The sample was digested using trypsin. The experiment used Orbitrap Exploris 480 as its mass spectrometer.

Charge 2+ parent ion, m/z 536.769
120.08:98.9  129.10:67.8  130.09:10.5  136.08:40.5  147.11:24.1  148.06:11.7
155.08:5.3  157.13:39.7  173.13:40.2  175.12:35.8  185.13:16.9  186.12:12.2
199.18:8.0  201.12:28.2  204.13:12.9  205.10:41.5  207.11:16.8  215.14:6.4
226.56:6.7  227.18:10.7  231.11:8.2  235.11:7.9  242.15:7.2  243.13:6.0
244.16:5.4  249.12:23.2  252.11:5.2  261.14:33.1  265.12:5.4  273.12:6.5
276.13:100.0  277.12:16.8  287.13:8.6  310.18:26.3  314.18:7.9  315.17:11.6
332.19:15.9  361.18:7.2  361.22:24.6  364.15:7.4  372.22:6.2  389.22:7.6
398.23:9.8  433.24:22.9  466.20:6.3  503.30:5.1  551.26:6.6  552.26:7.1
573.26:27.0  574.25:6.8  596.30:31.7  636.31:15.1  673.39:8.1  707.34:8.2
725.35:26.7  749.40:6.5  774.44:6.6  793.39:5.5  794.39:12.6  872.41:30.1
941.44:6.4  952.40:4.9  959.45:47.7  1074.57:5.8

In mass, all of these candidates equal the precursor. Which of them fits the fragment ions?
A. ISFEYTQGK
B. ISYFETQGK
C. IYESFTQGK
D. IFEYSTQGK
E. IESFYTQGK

Answer: A
Matched b and y ions by option: 9 for A, 7 for B, 5 for C, 5 for D and 7 for E.

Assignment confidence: 0.99
Ion assignments: imm F 120.08, y1-H2O+ 129.10, y1-NH3+ 130.09, imm Y 136.08, y1+ 147.11, a2+ 173.13, y2-H2O+ 186.12, b2+ 201.12, y2+ 204.13, internal TQG 287.13, y3-H2O+ 314.18, y3-NH3+ 315.17, y3+ 332.19, internal SFE 364.15, y4+ 433.24, y5+ 596.30, y6-H2O+ 707.34, y6+ 725.35, y7+ 872.41, y8-H2O+ 941.44, y8+ 959.45